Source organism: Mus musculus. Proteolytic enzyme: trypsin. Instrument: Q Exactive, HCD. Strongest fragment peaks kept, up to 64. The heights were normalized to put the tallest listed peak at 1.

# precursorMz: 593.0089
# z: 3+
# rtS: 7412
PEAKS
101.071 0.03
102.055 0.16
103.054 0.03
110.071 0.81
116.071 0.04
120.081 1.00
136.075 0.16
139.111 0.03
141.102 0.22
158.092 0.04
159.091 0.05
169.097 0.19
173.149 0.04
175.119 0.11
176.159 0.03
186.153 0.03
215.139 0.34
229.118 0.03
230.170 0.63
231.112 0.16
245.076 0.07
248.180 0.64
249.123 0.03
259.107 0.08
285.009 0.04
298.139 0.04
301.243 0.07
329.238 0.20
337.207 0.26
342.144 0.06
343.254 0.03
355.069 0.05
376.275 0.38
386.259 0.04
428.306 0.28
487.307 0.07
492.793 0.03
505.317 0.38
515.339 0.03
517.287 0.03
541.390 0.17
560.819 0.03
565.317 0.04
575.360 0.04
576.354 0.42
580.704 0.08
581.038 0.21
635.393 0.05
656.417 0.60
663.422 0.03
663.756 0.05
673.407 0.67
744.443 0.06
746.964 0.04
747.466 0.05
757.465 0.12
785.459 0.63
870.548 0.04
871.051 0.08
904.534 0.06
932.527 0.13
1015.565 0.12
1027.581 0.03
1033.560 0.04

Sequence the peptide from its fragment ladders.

Precursor m/z = 593.0089, charge = 3+, neutral mass = 1776.005 Da.

Series: y; read from: C-terminus; start: water plus a proton (19.018):
y1 376.275: +357.257 = K(+229.16)
y2 505.317: +129.042 = E
y3 576.354: +71.037 = A
y4 673.407: +97.053 = P
y5 744.443: +71.036 = A
Whole peptide (MH+) minus the last y ion: 1032.57 = an unresolved gap

Stepping through the b ions from the N-terminus, beginning from a proton (1.007):
b1 329.238: +328.231 = V with the terminal +229.16
b2 428.306: +99.068 = V
b3 541.390: +113.084 = L/I
b4 656.417: +115.027 = D
b5 785.459: +129.042 = E
b6 932.527: +147.068 = F

The complement of y 744.443 lies 101.05 from b 932.527: T

For the matched peptide, [TMT6plex]-VVLDEFTAPAEK[TMT6plex], the calculated mass is 1776.007 Da. Telling L from I takes more than these masses.

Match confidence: 99%
Peak assignments: {"imm(E)": 102.06, "imm(F)": 120.08, "internal AP-CO": 141.10, "internal AP": 169.10, "internal LD": 229.12, "tag ion": 230.17, "internal FT-H2O": 231.11, "internal DE": 245.08, "internal FT": 249.12, "internal PAE": 298.14, "a1": 301.24, "b1": 329.24, "y4^2": 337.21, "y1": 376.28, "b2": 428.31, "y2-H2O": 487.31, "y2": 505.32, "b3": 541.39, "y3": 576.35, "b4": 656.42, "y4": 673.41, "y5": 744.44, "a5": 757.47, "b5": 785.46, "a6": 904.53, "b6": 932.53, "b7-H2O": 1015.57}